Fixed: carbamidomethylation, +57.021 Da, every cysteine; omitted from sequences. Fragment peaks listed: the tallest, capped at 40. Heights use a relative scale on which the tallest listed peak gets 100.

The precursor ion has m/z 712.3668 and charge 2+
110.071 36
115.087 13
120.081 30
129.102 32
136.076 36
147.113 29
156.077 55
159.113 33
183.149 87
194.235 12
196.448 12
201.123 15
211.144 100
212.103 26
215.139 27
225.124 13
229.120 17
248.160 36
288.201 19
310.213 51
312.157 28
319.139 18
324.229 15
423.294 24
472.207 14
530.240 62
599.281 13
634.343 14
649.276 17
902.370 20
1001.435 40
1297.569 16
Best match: LPIVVEENPNYH [0.99]
Formula: C65H98N16O20; Mass error: +3.3 ppm; Bond coverage: 7 of 11; Order not shown by the fragments: L1-P2, E6-N8, P9-N10
Fragment ions: [(110.071, "Imm-H"), (136.076, "Imm-Y"), (156.077, "y1"), (183.149, "a2"), (201.123, "int(VE-CO)"), (211.144, "b2"), (212.103, "int(NP)"), (229.120, "int(VE)"), (310.213, "int(PIV)"), (319.139, "y2"), (324.229, "b3"), (423.294, "b4"), (472.207, "int(VEEN)"), (530.240, "y4"), (902.370, "y7"), (1001.435, "y8")]

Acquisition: Species in the dataset: Vibrio anguillarum and Elsinorevirus NO16. Sample details: material: SDS-PAGE gel band (60 kDa) of purified phage preparation; extract: in-gel trypsin digestion. The protein sample was treated with trypsin for digestion. The spectra come from Orbitrap Exploris 240, and fragmentation was by HCD.